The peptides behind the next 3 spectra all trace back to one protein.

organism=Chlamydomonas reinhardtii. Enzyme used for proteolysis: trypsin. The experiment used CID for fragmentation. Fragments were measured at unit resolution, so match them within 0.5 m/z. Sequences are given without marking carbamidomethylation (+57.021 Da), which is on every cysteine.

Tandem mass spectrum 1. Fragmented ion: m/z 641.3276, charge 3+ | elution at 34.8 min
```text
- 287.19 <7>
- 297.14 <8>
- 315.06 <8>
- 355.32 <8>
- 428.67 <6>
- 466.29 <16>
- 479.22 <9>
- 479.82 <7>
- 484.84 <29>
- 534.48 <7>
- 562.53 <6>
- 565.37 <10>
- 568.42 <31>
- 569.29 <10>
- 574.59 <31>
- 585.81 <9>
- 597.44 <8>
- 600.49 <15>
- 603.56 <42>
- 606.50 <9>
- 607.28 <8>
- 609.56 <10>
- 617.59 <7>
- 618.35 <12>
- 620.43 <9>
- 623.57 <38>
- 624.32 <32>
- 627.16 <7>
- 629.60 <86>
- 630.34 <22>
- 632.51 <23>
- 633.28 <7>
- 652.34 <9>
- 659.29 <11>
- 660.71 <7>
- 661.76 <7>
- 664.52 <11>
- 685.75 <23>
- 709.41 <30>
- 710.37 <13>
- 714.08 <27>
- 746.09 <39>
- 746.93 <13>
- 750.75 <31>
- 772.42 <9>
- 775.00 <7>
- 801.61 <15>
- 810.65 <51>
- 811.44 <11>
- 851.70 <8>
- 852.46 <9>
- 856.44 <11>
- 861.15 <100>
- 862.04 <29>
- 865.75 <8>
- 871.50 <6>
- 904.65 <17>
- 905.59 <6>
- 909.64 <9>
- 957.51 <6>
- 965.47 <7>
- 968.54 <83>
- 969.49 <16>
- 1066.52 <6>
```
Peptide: NSTEYKLETFGSVYKR
Assignment confidence: secure, 99%
Explained peaks: {"355.32": "y6 2+", "428.67": "y7 2+", "466.29": "y3", "479.22": "y8 2+", "565.37": "y4", "574.59": "y14 3+", "600.49": "y10 2+", "603.56": "y15 3+", "652.34": "y5", "664.52": "y11 2+", "709.41": "y6", "710.37": "y6 13C", "746.09": "y12 2+", "801.61": "b14-H2O 2+ or y13-H2O 2+", "810.65": "y13 2+ or b14 2+", "856.44": "y7", "861.15": "y14 2+", "904.65": "y15 2+", "957.51": "y8", "965.47": "b8", "1066.52": "b9"}

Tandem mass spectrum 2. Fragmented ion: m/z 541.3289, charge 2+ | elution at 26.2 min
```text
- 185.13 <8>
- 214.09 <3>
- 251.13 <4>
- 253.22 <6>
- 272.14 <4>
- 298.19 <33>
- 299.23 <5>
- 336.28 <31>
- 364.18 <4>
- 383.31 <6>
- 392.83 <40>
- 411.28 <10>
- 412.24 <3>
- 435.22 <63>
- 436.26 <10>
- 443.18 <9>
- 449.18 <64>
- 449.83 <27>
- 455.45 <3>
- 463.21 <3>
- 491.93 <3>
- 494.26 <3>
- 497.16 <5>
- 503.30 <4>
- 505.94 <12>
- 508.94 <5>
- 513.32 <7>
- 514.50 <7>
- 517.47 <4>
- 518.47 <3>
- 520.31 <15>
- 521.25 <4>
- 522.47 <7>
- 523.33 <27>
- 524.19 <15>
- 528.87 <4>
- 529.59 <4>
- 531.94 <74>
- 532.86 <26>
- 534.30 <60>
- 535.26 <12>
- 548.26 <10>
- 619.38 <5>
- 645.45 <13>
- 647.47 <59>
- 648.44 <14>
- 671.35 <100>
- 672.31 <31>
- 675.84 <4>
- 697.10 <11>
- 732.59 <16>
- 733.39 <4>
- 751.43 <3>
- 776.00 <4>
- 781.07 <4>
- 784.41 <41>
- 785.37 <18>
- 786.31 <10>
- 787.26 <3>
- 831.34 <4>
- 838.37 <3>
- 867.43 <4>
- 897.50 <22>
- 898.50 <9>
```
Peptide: AIIIHVPYR
Assignment confidence: secure, 99%
Explained peaks: {"185.13": "b2", "298.19": "b3", "336.28": "y5 2+", "383.31": "a4", "392.83": "y6 2+", "411.28": "b4", "412.24": "b4 13C", "435.22": "y3", "436.26": "y3 13C", "449.18": "y7 2+", "505.94": "y8 2+", "520.31": "a5", "531.94": "precursor-H2O 2+", "534.30": "y4", "535.26": "y4 13C", "548.26": "b5", "619.38": "a6", "647.47": "b6", "648.44": "b6 13C", "671.35": "y5", "672.31": "y5 13C", "784.41": "y6", "785.37": "y6 13C", "897.50": "y7", "898.50": "y7 13C"}

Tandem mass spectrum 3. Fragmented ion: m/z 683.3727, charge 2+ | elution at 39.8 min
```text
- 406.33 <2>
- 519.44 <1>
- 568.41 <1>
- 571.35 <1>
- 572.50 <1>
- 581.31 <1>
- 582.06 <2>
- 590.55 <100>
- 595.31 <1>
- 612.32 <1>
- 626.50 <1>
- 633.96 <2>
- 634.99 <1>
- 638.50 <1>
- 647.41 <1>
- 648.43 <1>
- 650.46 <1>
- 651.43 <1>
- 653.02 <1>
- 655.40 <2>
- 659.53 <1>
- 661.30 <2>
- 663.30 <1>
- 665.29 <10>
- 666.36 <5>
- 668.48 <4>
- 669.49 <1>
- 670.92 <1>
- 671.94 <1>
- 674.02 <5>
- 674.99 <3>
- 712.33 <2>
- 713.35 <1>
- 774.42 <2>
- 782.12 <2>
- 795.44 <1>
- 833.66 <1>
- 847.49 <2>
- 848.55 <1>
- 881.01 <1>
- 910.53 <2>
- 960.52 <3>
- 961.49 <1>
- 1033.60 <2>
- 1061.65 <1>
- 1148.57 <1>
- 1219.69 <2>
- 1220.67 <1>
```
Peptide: ADLRDLYITSAK
Assignment confidence: secure, 99%
Explained peaks: {"590.55": "y10 2+", "665.29": "y6-NH3", "847.49": "b7", "848.55": "b7 13C", "960.52": "b8", "961.49": "b8 13C", "1219.69": "b11", "1220.67": "b11 13C"}

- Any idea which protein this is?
  40S ribosomal protein S7 (CHLRE_12g498900v5, A8JGI9).

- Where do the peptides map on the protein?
  ADLRDLYITSAK (40-51), AIIIHVPYR (62-70), NSTEYKLETFGSVYKR (163-178).

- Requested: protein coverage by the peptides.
  Covered: 37 of 194 residues = 19%.